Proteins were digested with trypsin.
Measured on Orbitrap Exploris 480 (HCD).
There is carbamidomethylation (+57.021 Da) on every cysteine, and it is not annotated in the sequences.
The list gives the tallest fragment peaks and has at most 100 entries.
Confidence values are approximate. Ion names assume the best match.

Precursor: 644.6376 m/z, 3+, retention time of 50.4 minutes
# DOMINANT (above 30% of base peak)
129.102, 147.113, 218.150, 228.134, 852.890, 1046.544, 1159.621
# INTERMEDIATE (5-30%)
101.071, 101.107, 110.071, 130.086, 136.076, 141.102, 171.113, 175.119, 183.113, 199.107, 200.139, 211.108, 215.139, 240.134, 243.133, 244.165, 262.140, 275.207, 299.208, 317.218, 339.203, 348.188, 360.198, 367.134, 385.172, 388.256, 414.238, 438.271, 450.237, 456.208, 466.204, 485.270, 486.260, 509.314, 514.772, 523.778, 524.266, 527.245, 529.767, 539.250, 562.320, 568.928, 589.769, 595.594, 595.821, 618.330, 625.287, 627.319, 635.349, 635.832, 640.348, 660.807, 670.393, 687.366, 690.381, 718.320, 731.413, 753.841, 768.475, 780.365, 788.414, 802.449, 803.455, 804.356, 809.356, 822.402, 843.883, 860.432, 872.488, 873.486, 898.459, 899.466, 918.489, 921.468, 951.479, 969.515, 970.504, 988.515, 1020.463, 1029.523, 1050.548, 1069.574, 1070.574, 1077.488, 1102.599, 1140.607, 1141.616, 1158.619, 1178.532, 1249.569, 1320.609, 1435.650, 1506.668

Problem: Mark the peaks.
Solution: y_1 = 147.113 | y_2 = 275.207 | y_3 = 438.271 | y_5 = 640.348 | y_7 = 860.432 | y_8 = 1020.463 | y_9 = 1077.488 | y_9++ = 539.250 | y_10 = 1178.532 | y_10++ = 589.769 | y_11 = 1249.569 | y_11++ = 625.287 | y_12 = 1320.609 | y_12++ = 660.807 | y_13++ = 718.320 | y_14 = 1506.668 | y_14++ = 753.841 | y_15++ = 804.356 | y_16++ = 852.890 | y_16+++ = 568.928 | b_2 = 228.134 | y_1-H2O = 129.102 | y_1-NH3 = 130.086 | y_16-H2O++ = 843.883 | b_2-NH3 = 211.108 | a_2 = 200.139 | internal PTAD = 385.172 | internal PTADA = 456.208 | internal PTADAA = 527.245 | immonium K = 101.107 | immonium Y = 136.076

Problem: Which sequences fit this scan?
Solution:
1. INPTADAATGCGYMAYKK - near certain
Likely co-fragmented peptide: KGLDAALNDAVAK (2+, m/z 643.36): y_2 = 218.150 | b_3 = 299.208 | y_3 = 317.218 | y_4 = 388.256 | b_5 = 485.270 | y_9 = 872.488 | b_9 = 898.459